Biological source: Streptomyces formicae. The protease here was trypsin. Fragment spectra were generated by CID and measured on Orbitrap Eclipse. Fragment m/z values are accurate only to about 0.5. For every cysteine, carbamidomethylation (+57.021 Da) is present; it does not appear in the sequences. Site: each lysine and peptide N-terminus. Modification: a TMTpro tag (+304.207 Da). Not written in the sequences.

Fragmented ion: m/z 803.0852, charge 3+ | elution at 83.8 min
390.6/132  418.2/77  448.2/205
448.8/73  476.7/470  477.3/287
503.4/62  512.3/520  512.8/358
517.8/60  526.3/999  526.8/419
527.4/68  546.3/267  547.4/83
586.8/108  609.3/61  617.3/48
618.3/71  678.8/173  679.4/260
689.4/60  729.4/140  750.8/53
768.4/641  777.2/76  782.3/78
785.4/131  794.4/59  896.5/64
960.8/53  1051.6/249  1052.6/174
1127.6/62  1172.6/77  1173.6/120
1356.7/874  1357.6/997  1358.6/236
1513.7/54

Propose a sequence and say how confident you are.
LQPHDGVPSPDDLDELLSR 99%

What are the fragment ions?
{"b7^2": 526.3, "y12": 1356.7, "b6^2": 476.7, "b2": 546.3, "b7": 1051.6, "b5^2": 448.2, "b7 M+1": 1052.6, "y12^2": 678.8, "b4^2": 390.6, "y10^2": 586.8, "b2 M+1": 547.4, "b1": 418.2, "y10": 1172.6, "b9^2": 618.3, "b9-H2O^2": 609.3, "b15^2": 960.8, "y5": 617.3}

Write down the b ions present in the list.
b1, b2, b4, b5, b6, b7, b9 and b15.